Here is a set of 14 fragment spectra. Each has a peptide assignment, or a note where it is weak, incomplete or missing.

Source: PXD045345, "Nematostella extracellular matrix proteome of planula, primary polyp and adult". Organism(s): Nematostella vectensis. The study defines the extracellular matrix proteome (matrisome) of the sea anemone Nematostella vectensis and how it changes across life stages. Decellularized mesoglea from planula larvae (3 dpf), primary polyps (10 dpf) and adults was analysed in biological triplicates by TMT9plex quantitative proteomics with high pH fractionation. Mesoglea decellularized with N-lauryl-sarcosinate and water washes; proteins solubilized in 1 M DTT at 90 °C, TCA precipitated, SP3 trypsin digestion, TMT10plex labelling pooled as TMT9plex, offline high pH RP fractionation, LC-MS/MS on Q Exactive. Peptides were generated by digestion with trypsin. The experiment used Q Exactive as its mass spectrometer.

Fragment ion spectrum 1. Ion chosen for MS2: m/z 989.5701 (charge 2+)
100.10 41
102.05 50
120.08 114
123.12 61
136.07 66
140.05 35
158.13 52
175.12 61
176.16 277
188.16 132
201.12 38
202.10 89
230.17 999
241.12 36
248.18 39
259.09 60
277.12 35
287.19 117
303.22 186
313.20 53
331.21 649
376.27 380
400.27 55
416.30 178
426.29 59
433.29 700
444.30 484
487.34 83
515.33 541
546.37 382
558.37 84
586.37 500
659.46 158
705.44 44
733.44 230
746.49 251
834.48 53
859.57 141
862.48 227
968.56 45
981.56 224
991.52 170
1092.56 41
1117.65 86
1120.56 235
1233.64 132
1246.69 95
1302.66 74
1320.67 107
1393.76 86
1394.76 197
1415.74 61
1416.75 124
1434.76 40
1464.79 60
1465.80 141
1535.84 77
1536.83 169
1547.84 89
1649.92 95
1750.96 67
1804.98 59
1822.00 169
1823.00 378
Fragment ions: no assignments
Interpretation: no confident match

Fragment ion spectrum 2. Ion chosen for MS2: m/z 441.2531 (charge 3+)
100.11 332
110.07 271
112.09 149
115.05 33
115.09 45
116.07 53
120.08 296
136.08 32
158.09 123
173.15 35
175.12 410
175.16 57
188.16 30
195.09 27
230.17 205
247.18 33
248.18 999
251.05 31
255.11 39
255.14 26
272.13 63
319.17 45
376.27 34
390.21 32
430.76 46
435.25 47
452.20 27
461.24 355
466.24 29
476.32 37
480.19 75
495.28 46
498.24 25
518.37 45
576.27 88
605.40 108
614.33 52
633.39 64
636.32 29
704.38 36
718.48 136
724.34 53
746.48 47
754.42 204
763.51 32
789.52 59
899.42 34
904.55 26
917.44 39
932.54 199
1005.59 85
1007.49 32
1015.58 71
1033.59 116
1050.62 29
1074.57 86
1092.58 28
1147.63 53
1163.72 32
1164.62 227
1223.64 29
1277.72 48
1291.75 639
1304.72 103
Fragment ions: no assignments
Interpretation: none found

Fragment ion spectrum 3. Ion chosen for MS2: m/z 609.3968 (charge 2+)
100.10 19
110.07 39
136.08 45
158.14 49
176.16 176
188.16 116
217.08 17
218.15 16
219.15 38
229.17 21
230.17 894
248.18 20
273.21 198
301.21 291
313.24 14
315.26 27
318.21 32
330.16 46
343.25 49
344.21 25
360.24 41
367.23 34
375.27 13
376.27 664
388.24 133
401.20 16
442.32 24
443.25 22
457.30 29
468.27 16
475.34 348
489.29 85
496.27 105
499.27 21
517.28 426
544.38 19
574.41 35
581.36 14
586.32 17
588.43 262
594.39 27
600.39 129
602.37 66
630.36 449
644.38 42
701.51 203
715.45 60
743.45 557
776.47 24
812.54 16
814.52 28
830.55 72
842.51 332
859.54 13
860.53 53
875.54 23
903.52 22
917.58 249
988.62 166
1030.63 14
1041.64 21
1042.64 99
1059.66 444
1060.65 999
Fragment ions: 376.27 is y1 +K[TMT6plex] | 475.34 is y2 +V | 574.41 is y3 +V | 776.47 is y5 +SD | 875.54 is y6 +V | 343.25 is b1 +[TMT6plex]-L | 442.32 is b2 +V | 644.38 is b4 +SD | 743.45 is b5 +V | 842.51 is b6 +V | 315.26 is a1 | 715.45 is a5 | 814.52 is a6 | 600.39 is prec-18(2+) | 401.20 is int. VSDV | 230.17 is intact tag
Interpretation: [TMT6plex]-LVSDVVK[TMT6plex] [less likely]

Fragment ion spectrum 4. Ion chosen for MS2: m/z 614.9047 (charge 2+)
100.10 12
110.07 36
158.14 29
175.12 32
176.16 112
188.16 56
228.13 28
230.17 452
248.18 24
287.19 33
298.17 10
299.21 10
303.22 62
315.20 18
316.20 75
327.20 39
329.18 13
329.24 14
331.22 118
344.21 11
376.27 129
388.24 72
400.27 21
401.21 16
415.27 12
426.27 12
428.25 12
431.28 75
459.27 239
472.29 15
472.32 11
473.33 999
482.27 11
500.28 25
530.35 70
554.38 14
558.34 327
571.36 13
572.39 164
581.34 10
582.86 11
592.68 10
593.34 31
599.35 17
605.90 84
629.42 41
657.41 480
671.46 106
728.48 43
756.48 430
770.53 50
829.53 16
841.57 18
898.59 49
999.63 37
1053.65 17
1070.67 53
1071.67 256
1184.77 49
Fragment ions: no assignments
Interpretation: unidentified

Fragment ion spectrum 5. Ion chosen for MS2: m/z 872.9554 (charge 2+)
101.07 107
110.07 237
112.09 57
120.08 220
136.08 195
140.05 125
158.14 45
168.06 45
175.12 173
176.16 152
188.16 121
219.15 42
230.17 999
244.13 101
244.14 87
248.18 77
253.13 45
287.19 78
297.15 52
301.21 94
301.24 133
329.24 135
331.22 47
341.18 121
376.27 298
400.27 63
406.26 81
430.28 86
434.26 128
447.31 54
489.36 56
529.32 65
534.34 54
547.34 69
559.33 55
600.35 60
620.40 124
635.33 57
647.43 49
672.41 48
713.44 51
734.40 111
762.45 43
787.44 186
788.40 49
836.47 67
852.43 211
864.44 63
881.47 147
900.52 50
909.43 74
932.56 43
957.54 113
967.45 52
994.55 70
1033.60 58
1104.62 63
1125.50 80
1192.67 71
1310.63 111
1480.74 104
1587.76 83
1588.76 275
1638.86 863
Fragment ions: 376.27 is y1 +K[TMT6plex] | 489.36 is y2 +L | 620.40 is y3 +M | 836.47 is y5 +TD | 287.19 is b1 +[TMT6plex]-G | 434.26 is b2 +F | 547.34 is b3 +L | 909.43 is b6 +SC[Carbamidomethyl]D | 1125.50 is b8 +TD | 406.26 is a2 | 864.44 is prec-17(2+) | 120.08 is F immonium | 230.17 is intact tag
Interpretation: [TMT6plex]-GFLSC[Carbamidomethyl]DTDMLK[TMT6plex] [highly likely]
PTMs: a TMT 6/10/11-plex tag on the N-terminus, carbamidomethylation on C5 and a TMT 6/10/11-plex tag on K11
Calculated monoisotopic mass: 1743.8941 Da
Precursor error: +1.2 ppm
Residues whose order the peaks leave open: S4-D6, T7-D8

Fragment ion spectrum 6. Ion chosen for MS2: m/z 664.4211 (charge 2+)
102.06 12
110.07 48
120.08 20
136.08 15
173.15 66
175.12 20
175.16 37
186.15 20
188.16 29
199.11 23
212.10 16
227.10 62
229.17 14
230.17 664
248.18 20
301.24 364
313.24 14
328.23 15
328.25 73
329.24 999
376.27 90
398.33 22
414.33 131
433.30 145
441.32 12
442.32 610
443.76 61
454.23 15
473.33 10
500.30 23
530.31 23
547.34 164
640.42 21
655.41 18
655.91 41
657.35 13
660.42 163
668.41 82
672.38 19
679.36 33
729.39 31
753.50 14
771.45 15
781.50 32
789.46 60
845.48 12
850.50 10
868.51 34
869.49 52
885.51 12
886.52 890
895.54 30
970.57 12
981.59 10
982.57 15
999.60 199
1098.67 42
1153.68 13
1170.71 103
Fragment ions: 376.27 is y1 +K[TMT6plex] | 433.30 is y2 +G | 660.42 is y4 +NL | 789.46 is y5 +E | 886.52 is y6 +P | 443.76 is y6(2+) | 999.60 is y7 +L | 500.30 is y7(2+) | 329.24 is b1 +[TMT6plex]-V | 442.32 is b2 +L | 668.41 is b4 +PE | 895.54 is b6 +NL | 771.45 is y5-18 | 868.51 is y6-18 | 869.49 is y6-17 | 981.59 is y7-18 | 982.57 is y7-17 | 301.24 is a1 | 414.33 is a2 | 640.42 is a4 | 655.41 is prec-18(2+) | 655.91 is prec-17(2+) | 199.11 is int. PE-28 | 227.10 is int. PE | 454.23 is int. LPEN | 102.06 is E immonium | 230.17 is intact tag
Interpretation: [TMT6plex]-VLPENLGK[TMT6plex] [less likely]; alternatively [TMT6plex]-VLPNELGK[TMT6plex] [less likely]
The order of two neighbouring residues is in doubt.

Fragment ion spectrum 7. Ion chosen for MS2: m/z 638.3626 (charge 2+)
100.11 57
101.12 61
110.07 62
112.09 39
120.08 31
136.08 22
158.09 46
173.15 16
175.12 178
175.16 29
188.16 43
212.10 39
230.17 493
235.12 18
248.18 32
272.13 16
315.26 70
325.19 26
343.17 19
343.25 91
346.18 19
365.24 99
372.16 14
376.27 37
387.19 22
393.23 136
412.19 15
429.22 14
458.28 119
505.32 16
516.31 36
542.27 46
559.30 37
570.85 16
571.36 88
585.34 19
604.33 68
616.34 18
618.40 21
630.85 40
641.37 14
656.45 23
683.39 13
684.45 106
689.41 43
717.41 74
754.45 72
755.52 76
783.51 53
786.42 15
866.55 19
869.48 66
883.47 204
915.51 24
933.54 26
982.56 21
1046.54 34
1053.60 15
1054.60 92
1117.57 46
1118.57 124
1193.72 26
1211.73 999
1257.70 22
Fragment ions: 175.12 is y1 +R | 559.30 is y4 +PTW | 786.42 is y6 +NL | 883.47 is y7 +P | 393.23 is b1 +[TMT6plex]-Y | 604.33 is b3 +PN | 717.41 is b4 +L | 915.51 is b6 +PT | 158.09 is y1-17 | 542.27 is y4-17 | 365.24 is a1 | 689.41 is a4 | 325.19 is int. PNL | 112.09 is R-17 immonium | 136.08 is Y immonium | 230.17 is intact tag
Interpretation: [TMT6plex]-YPNLPTWR [highly likely]
PTMs: a TMT 6/10/11-plex tag on the N-terminus
Calculated monoisotopic mass: 1274.6974 Da
Precursor error: +10.3 ppm
Residues whose order the peaks leave open: P5-T6

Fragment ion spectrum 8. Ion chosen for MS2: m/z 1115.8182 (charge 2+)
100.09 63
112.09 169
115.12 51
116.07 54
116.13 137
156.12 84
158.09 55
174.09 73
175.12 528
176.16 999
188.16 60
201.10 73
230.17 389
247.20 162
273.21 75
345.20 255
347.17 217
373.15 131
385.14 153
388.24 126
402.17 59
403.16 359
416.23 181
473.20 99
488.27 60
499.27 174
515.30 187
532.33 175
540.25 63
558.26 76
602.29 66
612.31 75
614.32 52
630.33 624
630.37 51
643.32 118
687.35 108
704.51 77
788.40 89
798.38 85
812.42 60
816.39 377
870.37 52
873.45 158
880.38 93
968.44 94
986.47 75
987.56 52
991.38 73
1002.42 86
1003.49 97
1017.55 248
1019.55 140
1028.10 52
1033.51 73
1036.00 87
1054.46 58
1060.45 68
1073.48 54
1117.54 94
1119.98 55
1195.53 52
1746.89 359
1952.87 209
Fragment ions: no assignments
Interpretation: none found

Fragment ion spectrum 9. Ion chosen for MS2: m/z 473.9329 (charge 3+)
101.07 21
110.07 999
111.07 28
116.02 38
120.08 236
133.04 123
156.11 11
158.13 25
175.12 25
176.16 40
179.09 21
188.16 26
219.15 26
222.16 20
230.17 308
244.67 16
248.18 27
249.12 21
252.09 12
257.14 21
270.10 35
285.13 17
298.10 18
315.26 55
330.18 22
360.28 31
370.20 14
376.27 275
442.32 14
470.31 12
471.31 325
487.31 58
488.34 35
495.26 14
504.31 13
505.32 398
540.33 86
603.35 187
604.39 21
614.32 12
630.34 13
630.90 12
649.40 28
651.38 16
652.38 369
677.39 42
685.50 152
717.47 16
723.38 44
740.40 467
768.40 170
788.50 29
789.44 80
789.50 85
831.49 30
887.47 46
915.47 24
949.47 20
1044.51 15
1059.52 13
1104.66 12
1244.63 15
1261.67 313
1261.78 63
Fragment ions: 376.27 is y1 +K[TMT6plex] | 505.32 is y2 +E | 652.38 is y3 +F | 789.44 is y4 +H | 949.47 is y5 +C[Carbamidomethyl] | 471.31 is b2 +[TMT6plex]-IQ | 768.40 is b4 +C[Carbamidomethyl]H | 915.47 is b5 +F | 1044.51 is b6 +E | 487.31 is y2-18 | 1059.52 is y6-18 | 614.32 is b3-17 | 315.26 is a1 | 603.35 is a3 | 740.40 is a4 | 887.47 is a5 | 257.14 is int. HF-28 | 270.10 is int. C[Carbamidomethyl]H-28 | 285.13 is int. HF | 298.10 is int. C[Carbamidomethyl]H | 101.07 is Q immonium | 110.07 is H immonium | 120.08 is F immonium | 133.04 is C(cam) immonium | 230.17 is intact tag | 111.07 is H immonium iso1
Interpretation: [TMT6plex]-IQC[Carbamidomethyl]HFEK[TMT6plex] [highly likely]
PTMs: a TMT 6/10/11-plex tag on the N-terminus, carbamidomethylation on C3 and a TMT 6/10/11-plex tag on K7
Calculated monoisotopic mass: 1418.7746 Da
Precursor error: +1.6 ppm
Residues whose order the peaks leave open: I1-Q2

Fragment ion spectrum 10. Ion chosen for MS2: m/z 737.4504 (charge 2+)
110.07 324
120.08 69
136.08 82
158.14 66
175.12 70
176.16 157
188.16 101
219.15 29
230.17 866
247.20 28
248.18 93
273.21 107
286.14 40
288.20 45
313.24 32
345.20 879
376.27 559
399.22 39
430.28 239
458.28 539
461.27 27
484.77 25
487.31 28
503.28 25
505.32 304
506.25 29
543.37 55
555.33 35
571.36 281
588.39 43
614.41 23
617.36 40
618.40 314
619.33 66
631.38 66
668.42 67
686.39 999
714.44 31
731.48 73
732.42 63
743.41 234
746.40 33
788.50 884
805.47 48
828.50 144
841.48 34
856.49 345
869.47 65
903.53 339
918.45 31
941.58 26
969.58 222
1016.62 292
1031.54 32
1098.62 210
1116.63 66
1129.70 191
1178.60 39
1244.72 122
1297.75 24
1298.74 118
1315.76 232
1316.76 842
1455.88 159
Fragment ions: 376.27 is y1 +K[TMT6plex] | 505.32 is y2 +E | 618.40 is y3 +L | 731.48 is y4 +L | 788.50 is y5 +G | 903.53 is y6 +D | 1016.62 is y7 +L | 458.28 is b2 +[TMT6plex]-LD | 571.36 is b3 +L | 686.39 is b4 +D | 743.41 is b5 +G | 856.49 is b6 +L | 969.58 is b7 +L | 1098.62 is b8 +E | 487.31 is y2-18 | 430.28 is a2 | 543.37 is a3 | 828.50 is a6 | 941.58 is a7 | 286.14 is int. LDG | 399.22 is int. LDGL | 230.17 is intact tag
Interpretation: [TMT6plex]-LDLDGLLEK[TMT6plex] [more likely than not]; alternatively [TMT6plex]-LLDDGLLEK[TMT6plex] [less likely]
The order of two neighbouring residues is in doubt.

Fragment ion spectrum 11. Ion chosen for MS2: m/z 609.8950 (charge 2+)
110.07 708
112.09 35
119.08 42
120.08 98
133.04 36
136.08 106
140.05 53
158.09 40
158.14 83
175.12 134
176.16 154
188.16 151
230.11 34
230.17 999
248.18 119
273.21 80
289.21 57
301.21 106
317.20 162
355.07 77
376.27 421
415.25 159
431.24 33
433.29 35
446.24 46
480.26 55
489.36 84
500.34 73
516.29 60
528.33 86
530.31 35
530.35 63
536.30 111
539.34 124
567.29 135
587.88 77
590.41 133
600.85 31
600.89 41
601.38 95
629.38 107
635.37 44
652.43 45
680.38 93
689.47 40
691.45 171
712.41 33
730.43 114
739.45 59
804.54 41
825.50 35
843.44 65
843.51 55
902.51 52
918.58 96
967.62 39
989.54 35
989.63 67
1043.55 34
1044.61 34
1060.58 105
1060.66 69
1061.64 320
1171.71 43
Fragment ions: 376.27 is y1 +K[TMT6plex] | 489.36 is y2 +L | 590.41 is y3 +T | 689.47 is y4 +V | 317.20 is b1 +[TMT6plex]-S | 431.24 is b2 +N | 530.31 is b3 +V | 629.38 is b4 +V | 730.43 is b5 +T | 843.51 is b6 +L | 712.41 is b5-18 | 825.50 is b6-18 | 289.21 is a1 | 600.89 is prec-18(2+) | 601.38 is prec-17(2+) | 230.17 is intact tag
Interpretation: [TMT6plex]-SNVVTLK[TMT6plex] [highly likely]
PTMs: a TMT 6/10/11-plex tag on the N-terminus and a TMT 6/10/11-plex tag on K7
Calculated monoisotopic mass: 1217.7749 Da
Precursor error: +0.4 ppm
Residues whose order the peaks leave open: none

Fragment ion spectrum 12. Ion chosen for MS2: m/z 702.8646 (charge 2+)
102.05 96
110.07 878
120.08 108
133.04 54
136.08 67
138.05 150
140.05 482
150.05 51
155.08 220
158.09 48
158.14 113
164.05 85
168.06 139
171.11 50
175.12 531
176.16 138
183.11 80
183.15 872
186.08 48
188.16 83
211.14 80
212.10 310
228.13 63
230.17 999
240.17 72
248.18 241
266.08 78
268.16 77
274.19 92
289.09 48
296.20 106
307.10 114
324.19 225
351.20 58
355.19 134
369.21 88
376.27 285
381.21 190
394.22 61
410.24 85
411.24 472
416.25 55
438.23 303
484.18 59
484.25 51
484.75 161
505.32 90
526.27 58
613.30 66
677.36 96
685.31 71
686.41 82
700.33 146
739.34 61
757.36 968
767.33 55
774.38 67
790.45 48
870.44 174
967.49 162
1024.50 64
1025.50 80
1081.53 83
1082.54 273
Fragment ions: no assignments
Interpretation: unknown

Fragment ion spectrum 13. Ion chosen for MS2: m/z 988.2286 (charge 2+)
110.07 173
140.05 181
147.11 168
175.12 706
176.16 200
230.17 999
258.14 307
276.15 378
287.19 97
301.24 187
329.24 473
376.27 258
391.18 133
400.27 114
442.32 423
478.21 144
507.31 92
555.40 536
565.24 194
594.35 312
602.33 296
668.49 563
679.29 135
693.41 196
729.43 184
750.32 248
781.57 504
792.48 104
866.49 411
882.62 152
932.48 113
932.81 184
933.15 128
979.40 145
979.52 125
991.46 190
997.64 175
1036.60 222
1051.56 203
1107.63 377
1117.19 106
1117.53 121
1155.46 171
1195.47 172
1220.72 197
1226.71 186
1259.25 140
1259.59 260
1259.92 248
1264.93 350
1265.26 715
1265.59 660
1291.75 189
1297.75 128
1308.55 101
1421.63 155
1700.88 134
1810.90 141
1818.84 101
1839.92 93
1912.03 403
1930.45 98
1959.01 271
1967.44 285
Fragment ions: no assignments
Interpretation: no peptide assigned

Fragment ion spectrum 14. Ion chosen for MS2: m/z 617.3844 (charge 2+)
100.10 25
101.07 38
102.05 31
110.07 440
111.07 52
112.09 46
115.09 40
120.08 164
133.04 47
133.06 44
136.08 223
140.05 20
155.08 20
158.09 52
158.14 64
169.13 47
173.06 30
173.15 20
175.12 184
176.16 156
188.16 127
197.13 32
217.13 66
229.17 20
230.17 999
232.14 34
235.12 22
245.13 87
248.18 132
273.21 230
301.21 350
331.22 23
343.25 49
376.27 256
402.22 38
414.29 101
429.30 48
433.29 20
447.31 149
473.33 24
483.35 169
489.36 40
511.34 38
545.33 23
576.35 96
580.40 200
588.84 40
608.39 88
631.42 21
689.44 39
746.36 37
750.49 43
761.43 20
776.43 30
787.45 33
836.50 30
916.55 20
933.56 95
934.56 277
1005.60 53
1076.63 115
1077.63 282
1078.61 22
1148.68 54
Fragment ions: 376.27 is y1 +K[TMT6plex] | 447.31 is y2 +A | 576.35 is y3 +E | 689.44 is y4 +I | 836.50 is y5 +F | 933.56 is y6 +P | 301.21 is b1 +[TMT6plex]-A | 545.33 is b3 +PF | 787.45 is b5 +IE | 429.30 is y2-18 | 273.21 is a1 | 102.05 is E immonium | 120.08 is F immonium | 230.17 is intact tag
Interpretation: [TMT6plex]-APFIEAK[TMT6plex] [highly likely]
PTMs: a TMT 6/10/11-plex tag on the N-terminus and a TMT 6/10/11-plex tag on K7
Calculated monoisotopic mass: 1232.7535 Da
Precursor error: +0.6 ppm
Residues whose order the peaks leave open: none